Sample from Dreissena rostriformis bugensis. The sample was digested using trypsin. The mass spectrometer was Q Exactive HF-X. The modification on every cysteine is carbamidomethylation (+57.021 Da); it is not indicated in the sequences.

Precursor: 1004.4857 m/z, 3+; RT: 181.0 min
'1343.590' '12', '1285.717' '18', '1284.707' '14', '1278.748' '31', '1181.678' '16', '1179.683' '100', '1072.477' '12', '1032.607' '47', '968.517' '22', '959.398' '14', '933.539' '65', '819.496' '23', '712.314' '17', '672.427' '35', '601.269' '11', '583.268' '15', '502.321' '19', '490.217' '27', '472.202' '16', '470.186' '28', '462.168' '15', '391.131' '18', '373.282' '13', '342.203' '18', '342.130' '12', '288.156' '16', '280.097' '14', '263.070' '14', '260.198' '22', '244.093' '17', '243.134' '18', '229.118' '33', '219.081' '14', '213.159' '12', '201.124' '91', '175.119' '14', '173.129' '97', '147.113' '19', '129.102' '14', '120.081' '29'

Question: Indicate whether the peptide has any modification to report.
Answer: Yes. To report: oxidation on M14.

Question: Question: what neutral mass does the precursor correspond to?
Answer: 3010.435 Da. Working: subtract the proton mass 1.00728 from the m/z, then multiply by 3.

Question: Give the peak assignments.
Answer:
* 120.081 = imm F
* 129.102 = y1-H2O
* 147.113 = y1
* 173.129 = a2
* 201.124 = b2
* 219.081 = int(AM(ox))
* 243.134 = int(LE)
* 244.093 = int(DQ)
* 260.198 = y2
* 263.070 = int(M(ox)D)
* 288.156 = b3
* 342.130 = int(PDE)
* 373.282 = y3
* 391.131 = int(M(ox)DQ)
* 462.168 = int(AM(ox)DQ)
* 470.186 = int(PDEQ)
* 472.202 = b5-H2O
* 490.217 = b5
* 502.321 = y4
* 583.268 = int(PDEQL)
* 672.427 = y6
* 712.314 = int(PDEQLE)
* 819.496 = y7
* 933.539 = y8
* 959.398 = b9
* 1032.607 = y9
* 1072.477 = b10
* 1179.683 = y10
* 1278.748 = y11
* 1343.590 = b13

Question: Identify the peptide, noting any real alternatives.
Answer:
- TVSSDPDEQLEAAM(ox)DQVFVNFGLEILK (almost certain)

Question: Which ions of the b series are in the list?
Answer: b2, b3, b5, b9, b10 and b13.